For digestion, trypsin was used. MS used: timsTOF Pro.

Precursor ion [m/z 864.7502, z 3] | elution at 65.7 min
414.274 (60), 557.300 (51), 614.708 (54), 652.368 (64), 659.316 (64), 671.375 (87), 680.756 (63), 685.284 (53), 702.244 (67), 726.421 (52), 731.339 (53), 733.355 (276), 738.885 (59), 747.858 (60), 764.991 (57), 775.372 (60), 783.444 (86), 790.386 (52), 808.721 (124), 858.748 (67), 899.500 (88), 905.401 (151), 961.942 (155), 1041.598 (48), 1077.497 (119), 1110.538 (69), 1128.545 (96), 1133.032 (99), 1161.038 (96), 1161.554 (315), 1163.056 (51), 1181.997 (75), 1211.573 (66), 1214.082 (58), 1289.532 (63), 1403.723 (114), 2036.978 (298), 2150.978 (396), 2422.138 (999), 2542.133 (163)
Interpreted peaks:
mz,ion
652.37,y6
733.36,y13²⁺
858.75,parent-H2O³⁺
905.40,y16²⁺
961.94,y17²⁺
1133.03,b22-H2O²⁺
1161.04,y21²⁺
1211.57,y22²⁺
2150.98,y19
2422.14,y22
Match: AVTGIDILDNDPRM(ox)SDNPSAAIYK
Confidence: 0.90
Other possibilities: nothing close
Modified residues: oxidation on M14 | Molecular formula: C110H178N30O40S | Calculated mass: 2591.2537 Da | Bonds covered: 7 of 23 | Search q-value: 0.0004 | Stretches of unproven order: A1-V2, G4-I5, D6-I7, D9-D11, P12-P18, S19-K24